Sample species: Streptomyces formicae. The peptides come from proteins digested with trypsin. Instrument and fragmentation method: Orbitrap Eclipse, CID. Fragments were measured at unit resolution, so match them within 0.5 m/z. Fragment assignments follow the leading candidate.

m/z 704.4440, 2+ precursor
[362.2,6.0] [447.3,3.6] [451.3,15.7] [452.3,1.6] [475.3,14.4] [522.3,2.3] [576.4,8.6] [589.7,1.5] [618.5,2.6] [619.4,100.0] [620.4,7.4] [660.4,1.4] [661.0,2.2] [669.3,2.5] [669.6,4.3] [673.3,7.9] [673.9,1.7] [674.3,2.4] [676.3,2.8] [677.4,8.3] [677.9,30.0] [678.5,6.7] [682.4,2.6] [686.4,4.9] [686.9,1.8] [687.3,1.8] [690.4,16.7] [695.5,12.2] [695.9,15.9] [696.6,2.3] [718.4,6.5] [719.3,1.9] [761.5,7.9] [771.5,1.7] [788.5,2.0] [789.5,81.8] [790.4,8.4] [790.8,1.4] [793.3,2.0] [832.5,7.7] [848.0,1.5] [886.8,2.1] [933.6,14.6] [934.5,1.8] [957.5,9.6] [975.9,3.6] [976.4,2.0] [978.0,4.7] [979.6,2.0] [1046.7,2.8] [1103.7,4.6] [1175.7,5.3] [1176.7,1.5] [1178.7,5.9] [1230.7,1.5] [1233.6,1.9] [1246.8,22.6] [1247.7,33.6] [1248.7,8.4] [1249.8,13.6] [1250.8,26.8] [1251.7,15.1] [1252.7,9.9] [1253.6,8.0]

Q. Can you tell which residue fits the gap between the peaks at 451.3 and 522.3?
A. The gap amounts to 71.0; the matching residue is alanine (A) at residue mass 71.0.

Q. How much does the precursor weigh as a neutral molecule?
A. The calculation (m/z − 1.00728) × 2 returns 1406.873 Da.

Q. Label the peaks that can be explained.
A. y1 +K[TMTpro] = 451.3 | y2 +A = 522.3 | y3 +P = 619.4 | y4 +V = 718.4 | y5 +N = 832.5 | y6 +T = 933.6 | y7 +I = 1046.7 | b1 +[TMTpro]-G = 362.2 | b2 +I = 475.3 | b3 +T = 576.4 | b4 +N = 690.4 | b5 +V = 789.5 | b7 +PA = 957.5 | b4-NH3 = 673.3 | b5-H2O = 771.5 | a2 = 447.3 | a5 = 761.5 | prec-H2O 2+ = 695.5 | y1 M+1 = 452.3 | y3 M+1 = 620.4 | y4 M+1 = 719.3 | b5 M+1 = 790.4 | y6 M+1 = 934.5

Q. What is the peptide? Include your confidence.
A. [TMTpro]-GITNVPAK[TMTpro]
Match probability: 99%

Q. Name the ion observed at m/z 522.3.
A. The peak at m/z 522.3 comes from y2, that is, the last 2 residues (AK), charge 1+.